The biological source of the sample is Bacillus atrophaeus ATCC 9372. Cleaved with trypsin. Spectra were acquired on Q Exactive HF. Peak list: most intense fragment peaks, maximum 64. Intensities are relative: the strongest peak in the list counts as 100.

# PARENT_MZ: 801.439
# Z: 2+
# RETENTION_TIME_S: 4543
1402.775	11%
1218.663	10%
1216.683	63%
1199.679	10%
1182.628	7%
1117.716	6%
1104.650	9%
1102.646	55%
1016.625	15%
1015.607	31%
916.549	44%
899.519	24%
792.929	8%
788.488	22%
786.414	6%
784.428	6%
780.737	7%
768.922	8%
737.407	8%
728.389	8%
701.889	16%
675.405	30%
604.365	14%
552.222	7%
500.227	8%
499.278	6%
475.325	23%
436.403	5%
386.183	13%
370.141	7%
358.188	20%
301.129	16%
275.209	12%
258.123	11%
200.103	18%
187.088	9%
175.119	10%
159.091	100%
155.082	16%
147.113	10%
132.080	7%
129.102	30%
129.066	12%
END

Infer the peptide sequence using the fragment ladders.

A neutral mass of 1600.863 Da follows from the precursor at m/z 801.439 with charge 2+.

y ladder, starting at 19.018 for water plus a proton, read from the C-terminus:
y1 147.113: +128.095 = K
y2 275.209: +128.096 = K
y4 475.325: +200.116 = a gap that fits L/I + S, or T + V (order open)
y5 604.365: +129.040 = E
y6 675.405: +71.040 = A
y7 788.488: +113.083 = L/I
y8 916.549: +128.061 = Q
y9 1015.607: +99.058 = V
y10 1102.646: +87.039 = S
y11 1216.683: +114.037 = N
y12 1402.775: +186.092 = W
Delta (MH+ - last y): 199.10 = a gap that fits A + Q (order open)

b ladder, starting at 1.007 for a proton, read from the N-terminus:
b(n) 129.066: +128.059 = a gap that fits Q, or A + G (order open)
b(n) 200.103: +71.037 = A
b(n) 386.183: +186.080 = W
b(n) 500.227: +114.044 = N

Partial sequence: {128.059}AWNSVQLAE{200.116}KK. Any L could be I.

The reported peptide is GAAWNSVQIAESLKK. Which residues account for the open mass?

128.059 Da is GA, whose residues add up to 128.059.
200.116 Da is SL, whose residues add up to 200.116.
Total: 1600.857 Da calculated, 1600.863 Da from the precursor.

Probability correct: 0.99
Peak identities: y1 (147.113); y2 (275.209); y4 (475.325); y5 (604.365); y6 (675.405); y7 (788.488); y8 (916.549); y9 (1015.607); y10 (1102.646); y11 (1216.683); y12 (1402.775); y12++ (701.889); y13++ (737.407); b2 (129.066); b3 (200.103); b4 (386.183); b5 (500.227); b14++ (728.389); y1-H2O (129.102); y8-NH3 (899.519); a4 (358.188); p-NH3++ (792.929); AW internal (258.123); WN internal (301.129); immonium W (159.091)